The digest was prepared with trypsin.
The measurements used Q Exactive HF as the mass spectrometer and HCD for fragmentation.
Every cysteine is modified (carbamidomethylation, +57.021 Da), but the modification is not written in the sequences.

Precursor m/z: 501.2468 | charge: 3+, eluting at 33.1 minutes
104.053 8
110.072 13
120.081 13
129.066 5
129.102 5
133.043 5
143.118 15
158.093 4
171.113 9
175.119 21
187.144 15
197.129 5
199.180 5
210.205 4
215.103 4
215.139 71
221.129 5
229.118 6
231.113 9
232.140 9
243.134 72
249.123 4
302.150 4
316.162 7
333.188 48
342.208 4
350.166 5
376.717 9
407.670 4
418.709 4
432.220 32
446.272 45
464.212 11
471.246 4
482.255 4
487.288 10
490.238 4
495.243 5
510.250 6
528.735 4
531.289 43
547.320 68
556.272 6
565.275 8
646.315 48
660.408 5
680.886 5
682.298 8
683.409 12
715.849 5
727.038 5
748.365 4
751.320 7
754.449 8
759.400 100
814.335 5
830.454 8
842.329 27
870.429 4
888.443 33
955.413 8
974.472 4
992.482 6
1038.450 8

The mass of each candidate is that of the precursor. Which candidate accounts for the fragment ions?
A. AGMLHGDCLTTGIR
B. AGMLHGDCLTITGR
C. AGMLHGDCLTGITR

AGMLHGDCLTITGR (B). Ion types: b and y; matched: 13 for A, 15 for B and 13 for C.

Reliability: 99%
Annotation:
- 175.119: y1
- 232.140: y2
- 333.188: y3
- 446.272: y4
- 547.320: y5
- 660.408: y6
- 992.482: y9
- 565.275: y10(2+)
- 715.849: y13(2+)
- 129.066: b2
- 510.250: b5
- 682.298: b7
- 842.329: b8
- 955.413: b9
- 528.735: b10(2+)
- 158.093: y1-NH3
- 316.162: y3-NH3
- 974.472: y9-H2O
- 556.272: y10-H2O(2+)
- 1038.450: b10-H2O
- 482.255: a5
- 814.335: a8
- 495.243: prec-H2O(3+)
- 104.053: imm(M)
- 110.072: imm(H)
- 133.043: imm(C(cam))